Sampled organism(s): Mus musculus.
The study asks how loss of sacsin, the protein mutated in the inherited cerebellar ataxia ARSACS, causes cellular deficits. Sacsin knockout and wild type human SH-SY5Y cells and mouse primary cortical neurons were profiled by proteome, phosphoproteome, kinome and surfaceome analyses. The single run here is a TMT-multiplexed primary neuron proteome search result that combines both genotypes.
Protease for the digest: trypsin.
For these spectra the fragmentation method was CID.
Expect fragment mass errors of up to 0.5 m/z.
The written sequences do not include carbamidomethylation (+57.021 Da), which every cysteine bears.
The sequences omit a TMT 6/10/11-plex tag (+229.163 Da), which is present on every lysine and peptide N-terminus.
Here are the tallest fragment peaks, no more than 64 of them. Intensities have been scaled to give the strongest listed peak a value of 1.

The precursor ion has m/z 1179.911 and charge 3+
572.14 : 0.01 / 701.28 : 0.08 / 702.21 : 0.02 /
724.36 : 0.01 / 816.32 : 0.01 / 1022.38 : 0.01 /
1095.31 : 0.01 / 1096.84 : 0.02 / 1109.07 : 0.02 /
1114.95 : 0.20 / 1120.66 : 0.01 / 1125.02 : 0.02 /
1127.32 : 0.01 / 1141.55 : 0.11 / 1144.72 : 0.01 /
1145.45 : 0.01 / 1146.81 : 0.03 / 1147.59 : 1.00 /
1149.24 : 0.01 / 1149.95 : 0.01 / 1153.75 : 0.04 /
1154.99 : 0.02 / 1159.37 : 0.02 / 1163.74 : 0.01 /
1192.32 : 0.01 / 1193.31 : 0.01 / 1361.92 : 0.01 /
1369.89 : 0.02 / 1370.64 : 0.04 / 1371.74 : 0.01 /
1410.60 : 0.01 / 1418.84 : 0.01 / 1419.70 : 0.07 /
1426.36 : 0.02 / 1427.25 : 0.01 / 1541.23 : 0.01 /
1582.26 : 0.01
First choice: NIDQSEFEGFS[+79.9663]FVNS[+79.9663]EFLKPEVK (likely, 65%) or NIDQS[+79.9663]EFEGFSFVNS[+79.9663]EFLKPEVK (unlikely, 15%) or NIDQS[+79.9663]EFEGFS[+79.9663]FVNSEFLKPEVK (unlikely, 10%)
The fragments leave the site open.
Protein: Isoform Beta-II of Protein kinase C beta type (Prkcb, P68404-2)
Neutral mass: 3536.711 Da
Peaks accounted for under the best match:
701.28 y4
702.21 y4+i
1147.59 precursor-H3PO4^3
1153.75 y6-H2O
1419.70 y19^2